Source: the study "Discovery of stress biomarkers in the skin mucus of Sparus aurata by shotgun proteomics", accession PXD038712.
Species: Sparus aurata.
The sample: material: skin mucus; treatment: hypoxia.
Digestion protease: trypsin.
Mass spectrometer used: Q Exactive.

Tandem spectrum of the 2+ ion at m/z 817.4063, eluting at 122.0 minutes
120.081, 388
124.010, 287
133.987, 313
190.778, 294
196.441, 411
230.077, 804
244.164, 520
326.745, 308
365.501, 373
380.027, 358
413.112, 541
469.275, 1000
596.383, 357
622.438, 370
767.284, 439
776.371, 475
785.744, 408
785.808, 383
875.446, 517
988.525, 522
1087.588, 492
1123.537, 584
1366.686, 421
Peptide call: DNMSVVLVC[Carbamidomethyl]FPGAPK, confident, 99%
Molecular formula: C72H116N18O21S2
Calculated monoisotopic mass: 1632.8004 Da
Precursor error: -1.4 ppm
Explained intensity: 45%
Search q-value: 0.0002
Organism: Sparus aurata
Order not shown by the fragments: D1-N2, M3-V5, C9-F10, P11-A13, P14-K15
Fragment ions:
mz,ion
469.275,y5
230.077,b2
988.525,y9
244.164,y2
875.446,y8
1087.588,y10
776.371,y7
120.081,imm F